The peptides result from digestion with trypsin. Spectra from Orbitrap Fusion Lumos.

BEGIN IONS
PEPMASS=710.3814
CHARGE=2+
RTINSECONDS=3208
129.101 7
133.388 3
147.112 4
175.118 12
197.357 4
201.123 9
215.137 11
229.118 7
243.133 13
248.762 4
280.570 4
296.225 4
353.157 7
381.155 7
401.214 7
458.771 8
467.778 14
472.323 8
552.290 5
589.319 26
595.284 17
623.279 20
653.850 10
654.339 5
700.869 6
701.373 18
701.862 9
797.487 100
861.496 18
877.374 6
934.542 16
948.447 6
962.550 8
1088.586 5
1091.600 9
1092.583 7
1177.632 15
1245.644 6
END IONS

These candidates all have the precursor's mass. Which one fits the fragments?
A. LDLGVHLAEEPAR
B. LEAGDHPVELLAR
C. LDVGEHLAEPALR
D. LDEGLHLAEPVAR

B, which is LEAGDHPVELLAR.

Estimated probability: 99%
Assignments: 175.118 is y1 | 472.323 is y4 | 797.487 is y7 | 934.542 is y8 | 467.778 is y8^2 | 1177.632 is y11 | 589.319 is y11^2 | 653.850 is y12^2 | 243.133 is b2 | 623.279 is b6 | 948.447 is b9 | 1245.644 is b12 | 458.771 is y8-H2O^2 | 1088.586 is y10-H2O | 215.137 is a2 | 595.284 is a6 | 701.373 is p-H2O^2 | 701.862 is p-NH3^2 | 201.123 is int VE-CO | 229.118 is int VE